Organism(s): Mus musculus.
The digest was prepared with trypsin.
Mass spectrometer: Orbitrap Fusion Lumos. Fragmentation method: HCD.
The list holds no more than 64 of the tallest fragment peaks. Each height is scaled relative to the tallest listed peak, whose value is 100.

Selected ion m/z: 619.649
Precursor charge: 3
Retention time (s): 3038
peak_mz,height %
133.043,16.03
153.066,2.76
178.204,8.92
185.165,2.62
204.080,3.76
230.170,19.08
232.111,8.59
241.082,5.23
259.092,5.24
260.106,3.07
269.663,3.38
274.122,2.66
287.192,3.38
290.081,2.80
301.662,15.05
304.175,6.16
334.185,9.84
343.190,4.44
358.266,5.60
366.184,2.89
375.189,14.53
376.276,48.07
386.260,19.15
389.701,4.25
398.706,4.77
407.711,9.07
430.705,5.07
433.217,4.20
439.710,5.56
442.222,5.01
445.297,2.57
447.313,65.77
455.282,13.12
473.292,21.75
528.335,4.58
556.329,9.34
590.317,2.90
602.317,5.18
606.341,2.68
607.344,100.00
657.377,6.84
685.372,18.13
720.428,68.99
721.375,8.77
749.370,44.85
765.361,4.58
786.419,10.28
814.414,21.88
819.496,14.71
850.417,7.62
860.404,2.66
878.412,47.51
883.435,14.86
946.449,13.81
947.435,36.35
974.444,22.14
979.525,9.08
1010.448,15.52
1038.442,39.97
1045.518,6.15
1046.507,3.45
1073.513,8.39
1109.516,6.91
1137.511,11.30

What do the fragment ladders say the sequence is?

Precursor m/z = 619.649, charge = 3+, neutral mass = 1855.925 Da.

For the y series, read from the C-terminus and start from water plus a proton (19.018):
y1 376.276: +357.258 = K(+229.16)
y2 447.313: +71.037 = A
y3 607.344: +160.031 = C(+57.02)
y4 720.428: +113.084 = L/I
y5 819.496: +99.068 = V
y6 979.525: +160.029 = C(+57.02)
Difference between MH+ and the last y ion: 877.41 = a gap, left open

Take a proton (1.007) as the start and read the b series from the N-terminus:
b1 287.192: +286.185 = G with the terminal +229.16
b2 386.260: +99.068 = V
b3 473.292: +87.032 = S
b5 749.370: +276.078 = possibly E + M(+15.99) (order not shown)
b6 878.412: +129.042 = E
b7 1038.442: +160.030 = C(+57.02)
b8 1137.511: +99.069 = V

So far the sequence reads (tmt)-GVS(276.078 Da)EC(cam)VLC(cam)AK(tmt), with masses in place of the unread parts. Read L as L or I.

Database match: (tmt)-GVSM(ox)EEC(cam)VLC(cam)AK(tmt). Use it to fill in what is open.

276.078 Da is M(ox)E, whose residues add up to 276.078.
Its calculated mass is 1855.925 Da, and the precursor gives 1855.925.

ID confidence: high
Peaks accounted for: 607.344 [y3]; 720.428 [y4]; 447.313 [y2]; 376.276 [y1]; 878.412 [b6]; 749.370 [b5]; 1038.442 [b7]; 974.444 [b7-64]; 814.414 [b6-64]; 473.292 [b3]; 386.260 [b2]; 230.170 [intact tag]; 685.372 [b5-64]; 133.043 [Imm-C(cam)]; 1010.448 [a7]; 819.496 [y5]; 455.282 [b3-18]; 1137.511 [b8]; 556.329 [b4-64]; 979.525 [y6]; 721.375 [a5]; 232.111 [int C(cam)V-28]; 1073.513 [b8-64]; 850.417 [a6]; 1109.516 [a8]; 304.175 [y3(2+)]; 358.266 [a2]; 259.092 [int EE]; 241.082 [int EE-18]; 602.317 [b4-18]; 287.192 [b1]; 260.106 [int C(cam)V]; 590.317 [y3-17]; 290.081 [int EC(cam)]; 860.404 [b6-18]; 274.122 [int LC(cam)]; 445.297 [a3]